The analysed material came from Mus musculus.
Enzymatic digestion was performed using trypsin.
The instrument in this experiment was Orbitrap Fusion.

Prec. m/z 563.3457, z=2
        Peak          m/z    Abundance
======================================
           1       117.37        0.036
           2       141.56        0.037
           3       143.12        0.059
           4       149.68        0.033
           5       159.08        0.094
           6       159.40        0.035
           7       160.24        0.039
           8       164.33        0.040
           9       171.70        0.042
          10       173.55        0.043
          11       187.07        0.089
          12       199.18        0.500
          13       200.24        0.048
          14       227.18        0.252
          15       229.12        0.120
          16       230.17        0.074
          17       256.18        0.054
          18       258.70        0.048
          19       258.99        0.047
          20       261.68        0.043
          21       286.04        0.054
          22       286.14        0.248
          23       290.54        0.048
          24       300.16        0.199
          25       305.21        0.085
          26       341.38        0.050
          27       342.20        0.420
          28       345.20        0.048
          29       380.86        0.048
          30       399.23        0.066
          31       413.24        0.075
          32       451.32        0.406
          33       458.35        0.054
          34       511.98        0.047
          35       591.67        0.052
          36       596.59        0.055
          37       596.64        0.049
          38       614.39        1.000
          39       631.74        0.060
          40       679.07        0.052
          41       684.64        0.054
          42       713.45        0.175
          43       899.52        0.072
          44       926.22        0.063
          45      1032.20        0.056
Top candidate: ILDAVYK[TMTpro]
Match confidence: 0.90
Other contenders: LLDAVYK[TMTpro] (prob. 0.05)
Leucine and isoleucine cannot be told apart here.
Calculated monoisotopic mass: 1124.6766 Da
Precursor mass error: +0.2 ppm
Explained intensity: 72%
Measured neutral mass: 1124.677 Da
Fragment annotation, taking the likeliest candidate: 451.32 is y1+, 614.39 is y2+, 713.45 is y3+, 899.52 is y5+, 227.18 is b2+, 342.20 is b3+, 413.24 is b4+, 199.18 is a2+, 159.08 is internal-DA-CO, 187.07 is internal-DA, 229.12 is internal-LD, 286.14 is internal-DAV, 300.16 is internal-LDA, 399.23 is internal-LDAV, 305.21 is cleaved tag